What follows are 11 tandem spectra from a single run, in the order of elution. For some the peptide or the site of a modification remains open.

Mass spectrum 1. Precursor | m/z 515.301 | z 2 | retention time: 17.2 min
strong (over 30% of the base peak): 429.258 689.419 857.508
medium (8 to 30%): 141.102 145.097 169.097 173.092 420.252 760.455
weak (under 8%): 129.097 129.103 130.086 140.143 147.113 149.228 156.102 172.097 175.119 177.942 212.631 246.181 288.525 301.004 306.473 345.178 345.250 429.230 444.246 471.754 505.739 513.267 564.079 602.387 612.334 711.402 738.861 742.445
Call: TAPASGK[+72.0211]VVK
Chance of being right: 90%
Cleavages seen: 7 of 9
Protein: Peroxisomal multifunctional enzyme type 2 (LOC113212460, A0A6J1T0A3)
Precursor neutral mass: 1028.587 Da
Order not fixed by the main ion series: T1-A2, G6-K7
Fragment matches: 129.103 = y_1-H2O; 130.086 = y_1-NH3; 141.102 = AP-CO internal; 145.097 = a_2; 147.113 = y_1; 169.097 = AP internal; 173.092 = b_2; 246.181 = y_2; 345.178 = SGK[+72.0211] internal; 345.250 = y_3; 420.252 = y_8-H2O++; 429.258 = y_8++; 444.246 = SGK[+72.0211]V internal; 513.267 = PASGK[+72.0211] internal; 602.387 = y_5; 612.334 = PASGK[+72.0211]V internal; 689.419 = y_6; 742.445 = y_7-H2O; 760.455 = y_7; 857.508 = y_8

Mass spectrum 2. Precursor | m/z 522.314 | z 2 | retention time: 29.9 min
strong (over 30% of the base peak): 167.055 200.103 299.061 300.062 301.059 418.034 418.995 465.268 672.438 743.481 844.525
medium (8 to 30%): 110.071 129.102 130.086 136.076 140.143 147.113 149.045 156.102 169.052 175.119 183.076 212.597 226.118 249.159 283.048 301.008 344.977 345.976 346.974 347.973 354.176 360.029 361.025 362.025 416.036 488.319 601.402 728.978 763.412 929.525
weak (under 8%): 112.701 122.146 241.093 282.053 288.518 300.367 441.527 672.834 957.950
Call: AQTAALLK[+72.0211]R
Chance of being right: 90%
Cleavages seen: 6 of 8
Precursor neutral mass: 1042.613 Da
Order not fixed by the main ion series: A1-Q2, L7-K8
Fragment matches: 175.119 = y_1; 183.076 = b_2-NH3; 200.103 = b_2; 354.176 = b_4-H2O; 488.319 = y_3; 601.402 = y_4; 672.438 = y_5; 743.481 = y_6; 844.525 = y_7

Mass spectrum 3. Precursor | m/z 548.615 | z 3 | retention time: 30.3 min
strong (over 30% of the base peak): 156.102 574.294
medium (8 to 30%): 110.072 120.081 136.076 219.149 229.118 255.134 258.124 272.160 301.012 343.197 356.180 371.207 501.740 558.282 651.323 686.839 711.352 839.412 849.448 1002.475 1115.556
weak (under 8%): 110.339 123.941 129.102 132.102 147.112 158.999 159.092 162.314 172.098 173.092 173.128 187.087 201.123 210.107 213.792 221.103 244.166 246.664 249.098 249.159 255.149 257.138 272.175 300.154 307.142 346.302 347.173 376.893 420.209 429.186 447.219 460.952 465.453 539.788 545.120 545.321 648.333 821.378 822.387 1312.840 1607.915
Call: AK[+72.0211]AWLYQHPQSSR
Chance of being right: 90%
Cleavages seen: 8 of 12
Protein: Uroporphyrinogen decarboxylase (LOC113212486, A0A6J1T8J3)
Precursor neutral mass: 1642.823 Da
Order not fixed by the main ion series: A1-K2, P9-Q10, S11-R13
Fragment matches: 110.072 = Imm-H; 136.076 = Imm-Y; 159.092 = Imm-W; 244.166 = a_2; 255.134 = b_2-NH3; 258.124 = AW internal; 272.160 = b_2; 343.197 = b_3; 347.173 = y_6-H2O++; 356.180 = y_6++; 371.207 = AWL internal; 420.209 = y_7++; 429.186 = YQH internal; 501.740 = y_8++; 558.282 = y_9++; 574.294 = y_5; 648.333 = b_10++; 651.323 = y_10++; 686.839 = y_11++; 711.352 = y_6; 822.387 = y_7-NH3; 839.412 = y_7; 1002.475 = y_8; 1115.556 = y_9

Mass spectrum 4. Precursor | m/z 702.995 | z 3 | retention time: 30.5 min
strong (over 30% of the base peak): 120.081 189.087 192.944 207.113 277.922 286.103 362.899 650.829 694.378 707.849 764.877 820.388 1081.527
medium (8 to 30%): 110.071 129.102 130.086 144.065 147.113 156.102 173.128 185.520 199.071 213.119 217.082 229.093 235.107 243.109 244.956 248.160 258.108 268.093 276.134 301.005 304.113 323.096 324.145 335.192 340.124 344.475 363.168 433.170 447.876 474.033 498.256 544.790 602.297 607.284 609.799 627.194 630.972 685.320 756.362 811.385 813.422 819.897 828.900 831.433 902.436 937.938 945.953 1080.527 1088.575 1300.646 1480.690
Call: DTSFQNNPDGK[+72.0211]HPVYSTK
Chance of being right: 90%
Cleavages seen: 14 of 17
Precursor neutral mass: 2105.963 Da
Order not fixed by the main ion series: D1-T2, G10-K11, P13-V14
Fragment matches: 110.071 = Imm-H; 120.081 = Imm-F; 129.102 = y_1-H2O; 130.086 = y_1-NH3; 147.113 = y_1; 189.087 = a_2; 199.071 = b_2-H2O; 207.113 = SF-CO internal; 217.082 = b_2; 229.093 = NN internal; 235.107 = SF internal; 243.109 = QN internal; 248.160 = y_2; 276.134 = FQ internal; 286.103 = b_3-H2O; 304.113 = b_3; 335.192 = y_3; 363.168 = SFQ internal; 433.170 = b_4-H2O; 498.256 = y_4; 544.790 = y_9++; 602.297 = y_10++; 607.284 = PDGK[+72.0211]H internal; 630.972 = y_16+++; 650.829 = y_11++; 694.378 = y_6; 707.849 = y_12++; 756.362 = y_13-NH3++; 764.877 = y_13++; 813.422 = y_7-H2O; 819.897 = y_14-H2O++; 820.388 = y_14-NH3++; 828.900 = y_14++; 831.433 = y_7; 902.436 = y_15++; 945.953 = y_16++; 1088.575 = y_9; 1300.646 = y_11

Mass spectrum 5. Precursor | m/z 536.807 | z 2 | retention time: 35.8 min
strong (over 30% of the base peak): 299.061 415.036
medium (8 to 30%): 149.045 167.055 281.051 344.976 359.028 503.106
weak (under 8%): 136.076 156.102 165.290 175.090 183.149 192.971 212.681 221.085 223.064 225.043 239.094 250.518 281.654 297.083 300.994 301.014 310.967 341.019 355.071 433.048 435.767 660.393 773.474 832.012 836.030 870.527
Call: MAPILKAEK[+72.0211]
Chance of being right: 30%
Other candidates: MAPILK[+72.0211]AEK (10%)
These differ only in where the modification sits.
Precursor neutral mass: 1071.599 Da
Fragment matches for the leading candidate: 175.090 = a_2; 435.767 = y_7++; 660.393 = y_5; 773.474 = y_6; 870.527 = y_7

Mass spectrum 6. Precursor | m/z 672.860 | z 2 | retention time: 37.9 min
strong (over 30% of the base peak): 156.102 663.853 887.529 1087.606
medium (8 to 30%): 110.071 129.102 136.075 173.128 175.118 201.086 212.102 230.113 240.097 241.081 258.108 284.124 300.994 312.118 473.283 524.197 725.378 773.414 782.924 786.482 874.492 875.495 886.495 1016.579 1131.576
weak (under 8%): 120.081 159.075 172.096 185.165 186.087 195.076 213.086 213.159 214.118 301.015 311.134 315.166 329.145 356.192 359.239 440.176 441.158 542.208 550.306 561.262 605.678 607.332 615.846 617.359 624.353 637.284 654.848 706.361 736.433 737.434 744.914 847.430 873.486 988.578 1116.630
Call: QEAETLK[+72.0211]NAIR
Chance of being right: 90%
Cleavages seen: 7 of 10
Protein: Guanine nucleotide-binding protein G(I)/G(S)/G(T) subunit beta-1 (LOC113211925, A0A6J1SYC4)
Precursor neutral mass: 1343.705 Da
Order not fixed by the main ion series: Q1-E2, L6-K7, A9-I10
Fragment matches: 175.118 = y_1; 186.087 = NA internal; 201.086 = EA internal; 230.113 = a_2; 240.097 = b_2-H2O; 241.081 = b_2-NH3; 258.108 = b_2; 311.134 = b_3-H2O; 312.118 = b_3-NH3; 315.166 = K[+72.0211]N internal; 329.145 = b_3; 359.239 = y_3; 440.176 = b_4-H2O; 441.158 = b_4-NH3; 473.283 = y_4; 542.208 = b_5-NH3; 663.853 = prec-H2O++; 786.482 = y_6; 887.529 = y_7; 1016.579 = y_8; 1087.606 = y_9

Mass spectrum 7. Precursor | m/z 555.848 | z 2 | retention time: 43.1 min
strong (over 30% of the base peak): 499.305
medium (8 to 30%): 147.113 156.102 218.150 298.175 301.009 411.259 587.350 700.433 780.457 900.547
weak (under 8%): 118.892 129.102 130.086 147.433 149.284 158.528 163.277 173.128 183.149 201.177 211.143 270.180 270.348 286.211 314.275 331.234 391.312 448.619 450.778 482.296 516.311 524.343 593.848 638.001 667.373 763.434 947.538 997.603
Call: LPK[+72.0211]LAANLAK
Chance of being right: 90%
Cleavages seen: 8 of 9
Precursor neutral mass: 1109.681 Da
Order not fixed by the main ion series: A6-N7
Fragment matches: 129.102 = y_1-H2O; 130.086 = y_1-NH3; 147.113 = y_1; 183.149 = a_2; 211.143 = b_2; 218.150 = y_2; 270.180 = PK[+72.0211]-CO internal; 298.175 = PK[+72.0211] internal; 331.234 = y_3; 411.259 = b_3; 450.778 = y_8++; 482.296 = PK[+72.0211]LA internal; 499.305 = y_9++; 516.311 = y_5; 524.343 = b_4; 587.350 = y_6; 667.373 = PK[+72.0211]LAAN internal; 700.433 = y_7; 763.434 = b_7-NH3; 780.457 = b_7; 900.547 = y_8; 997.603 = y_9

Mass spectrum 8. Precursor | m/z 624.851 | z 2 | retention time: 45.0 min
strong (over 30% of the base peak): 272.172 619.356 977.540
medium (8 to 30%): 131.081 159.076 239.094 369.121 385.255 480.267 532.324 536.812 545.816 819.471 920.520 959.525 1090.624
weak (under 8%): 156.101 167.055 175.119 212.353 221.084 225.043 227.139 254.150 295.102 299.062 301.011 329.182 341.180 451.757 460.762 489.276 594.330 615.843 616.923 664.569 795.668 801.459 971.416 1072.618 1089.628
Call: SAIGTK[+72.0211]SFIPR
Chance of being right: 90%
Cleavages seen: 8 of 10
Precursor neutral mass: 1247.687 Da
Order not fixed by the main ion series: S1-A2, I3-G4
Fragment matches: 131.081 = a_2; 159.076 = b_2; 175.119 = y_1; 254.150 = b_3-H2O; 272.172 = y_2; 329.182 = b_4; 385.255 = y_3; 451.757 = y_7-H2O++; 460.762 = y_7++; 480.267 = b_9-H2O++; 532.324 = y_4; 536.812 = y_9-H2O++; 545.816 = y_9++; 615.843 = prec-H2O++; 619.356 = y_5; 801.459 = y_6-H2O; 819.471 = y_6; 920.520 = y_7; 959.525 = b_9-H2O; 1072.618 = y_9-H2O; 1090.624 = y_9

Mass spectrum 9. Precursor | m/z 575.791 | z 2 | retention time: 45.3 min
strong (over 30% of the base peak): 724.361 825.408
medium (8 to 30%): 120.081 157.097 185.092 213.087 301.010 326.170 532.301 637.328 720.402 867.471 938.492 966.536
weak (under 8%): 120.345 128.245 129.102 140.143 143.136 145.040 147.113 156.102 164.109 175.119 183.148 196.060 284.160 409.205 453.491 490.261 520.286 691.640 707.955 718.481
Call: DPITSFK[+72.0211]DR
Chance of being right: 90%
Cleavages seen: 6 of 8
Precursor neutral mass: 1149.567 Da
Order not fixed by the main ion series: D1-P2, K7-D8
Fragment matches: 120.081 = Imm-F; 175.119 = y_1; 185.092 = a_2; 213.087 = b_2; 326.170 = b_3; 409.205 = b_4-H2O; 490.261 = y_3; 637.328 = y_4; 724.361 = y_5; 825.408 = y_6; 938.492 = y_7

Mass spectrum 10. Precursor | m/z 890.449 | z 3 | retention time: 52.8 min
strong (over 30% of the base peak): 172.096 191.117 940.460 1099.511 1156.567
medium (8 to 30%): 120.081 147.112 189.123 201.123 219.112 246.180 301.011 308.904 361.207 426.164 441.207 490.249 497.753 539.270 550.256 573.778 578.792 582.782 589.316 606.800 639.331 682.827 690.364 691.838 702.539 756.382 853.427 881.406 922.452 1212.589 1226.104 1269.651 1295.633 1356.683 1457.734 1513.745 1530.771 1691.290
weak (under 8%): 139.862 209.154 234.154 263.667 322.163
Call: AFPARPENSELTSLK[+86.0368]SYTVEDVK picked at isotope +2
Chance of being right: 90%
Cleavages seen: 12 of 22
Protein: Allergen Cr-PI-like (LOC113214392, A0A6J1TCU3)
Precursor neutral mass: 2668.325 Da (M+2 peak)
Order not fixed by the main ion series: A1-F2, P3-E10, T12-L14
Fragment matches: 120.081 = Imm-F; 147.112 = y_1; 191.117 = a_2; 201.123 = SL internal; 219.112 = b_2; 246.180 = y_2; 361.207 = y_3; 490.249 = y_4; 550.256 = b_10++; 589.316 = y_5; 606.800 = b_11++; 690.364 = y_6; 691.838 = b_13-H2O++; 853.427 = y_7; 922.452 = y_8-H2O; 940.460 = y_8; 1099.511 = b_10; 1212.589 = b_11; 1295.633 = b_12-H2O; 1513.745 = b_14

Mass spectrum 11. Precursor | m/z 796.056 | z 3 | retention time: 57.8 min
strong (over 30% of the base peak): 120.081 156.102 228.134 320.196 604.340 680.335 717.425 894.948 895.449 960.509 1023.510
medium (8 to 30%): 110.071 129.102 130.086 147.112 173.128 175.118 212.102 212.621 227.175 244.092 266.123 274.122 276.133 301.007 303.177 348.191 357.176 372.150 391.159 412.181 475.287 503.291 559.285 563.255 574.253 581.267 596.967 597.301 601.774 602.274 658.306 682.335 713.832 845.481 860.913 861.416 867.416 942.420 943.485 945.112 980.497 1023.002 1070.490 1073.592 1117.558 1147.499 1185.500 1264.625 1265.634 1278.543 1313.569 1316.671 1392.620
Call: HQESVVDFQDQIDQLTK[+72.0211]QR
Chance of being right: 90%
Cleavages seen: 13 of 18
Precursor neutral mass: 2385.146 Da
Order not fixed by the main ion series: H1-Q2, E3-V5, D7-F8, D10-Q11
Fragment matches: 110.071 = Imm-H; 120.081 = Imm-F; 175.118 = y_1; 244.092 = QD internal; 266.123 = b_2; 276.133 = FQ internal; 303.177 = y_2; 357.176 = DQI internal; 372.150 = QDQ internal; 391.159 = DFQ internal; 503.291 = y_3; 563.255 = b_5-H2O; 581.267 = b_5; 604.340 = y_4; 680.335 = b_6; 713.832 = b_12++; 717.425 = y_5; 845.481 = y_6; 894.948 = y_14-NH3++; 895.449 = y_14-NH3++ M+1; 942.420 = b_8; 943.485 = y_7-NH3; 960.509 = y_7; 1070.490 = b_9; 1073.592 = y_8; 1313.569 = b_11; 1316.671 = y_10

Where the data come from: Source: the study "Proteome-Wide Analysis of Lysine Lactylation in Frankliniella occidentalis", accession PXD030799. Organism of origin: Frankliniella sp. BIOUG14947-G11. Survey of lysine lactylation across the proteome of the western flower thrips, a vector of plant viruses. Whole thrips proteins were digested and lactylated peptides were enriched with an anti-lactyllysine antibody; there are no experimental groups. Whole thrips ground in liquid nitrogen, urea lysis, TCA precipitation, trypsin digestion, anti-L-lactyllysine antibody immunoaffinity enrichment; nanoLC reversed-phase C18, 60 min gradient, Orbitrap data-dependent MS/MS (HCD). The proteins had been digested by trypsin. Which instrument and fragmentation? Q Exactive HF and HCD.